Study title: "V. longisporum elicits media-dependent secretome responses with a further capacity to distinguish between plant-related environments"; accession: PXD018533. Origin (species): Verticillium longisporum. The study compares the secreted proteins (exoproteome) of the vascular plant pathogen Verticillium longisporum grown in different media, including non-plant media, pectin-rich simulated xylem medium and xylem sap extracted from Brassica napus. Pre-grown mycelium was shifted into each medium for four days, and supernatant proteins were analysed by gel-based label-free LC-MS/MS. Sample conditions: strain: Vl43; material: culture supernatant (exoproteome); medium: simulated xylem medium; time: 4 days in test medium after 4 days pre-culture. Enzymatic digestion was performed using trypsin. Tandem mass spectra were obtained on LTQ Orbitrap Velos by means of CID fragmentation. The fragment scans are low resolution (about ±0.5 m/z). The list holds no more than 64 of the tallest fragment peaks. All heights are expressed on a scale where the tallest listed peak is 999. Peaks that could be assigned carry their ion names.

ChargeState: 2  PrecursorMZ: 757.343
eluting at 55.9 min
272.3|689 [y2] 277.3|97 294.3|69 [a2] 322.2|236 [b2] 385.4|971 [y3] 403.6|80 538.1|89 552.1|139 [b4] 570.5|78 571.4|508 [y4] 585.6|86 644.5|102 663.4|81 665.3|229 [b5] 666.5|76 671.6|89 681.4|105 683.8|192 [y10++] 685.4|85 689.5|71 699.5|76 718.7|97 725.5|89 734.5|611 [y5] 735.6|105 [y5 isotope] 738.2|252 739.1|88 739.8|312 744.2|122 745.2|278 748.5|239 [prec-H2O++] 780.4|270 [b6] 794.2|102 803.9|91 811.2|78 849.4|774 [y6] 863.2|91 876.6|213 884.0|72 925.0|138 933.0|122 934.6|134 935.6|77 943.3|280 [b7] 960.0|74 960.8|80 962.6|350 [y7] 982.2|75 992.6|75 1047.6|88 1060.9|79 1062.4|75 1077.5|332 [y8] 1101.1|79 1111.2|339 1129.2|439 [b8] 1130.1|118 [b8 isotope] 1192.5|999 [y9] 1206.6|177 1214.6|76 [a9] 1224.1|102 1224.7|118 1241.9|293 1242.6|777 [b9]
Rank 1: FC[Propionamide]DDIDYWLPR
How sure: 90%
PTMs: propionamide on C2; Intensity explained: 62%; Cleavages seen: 9 of 10; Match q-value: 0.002; Neutral mass: 1512.671 Da; Residues whose order the peaks leave open: P10-R11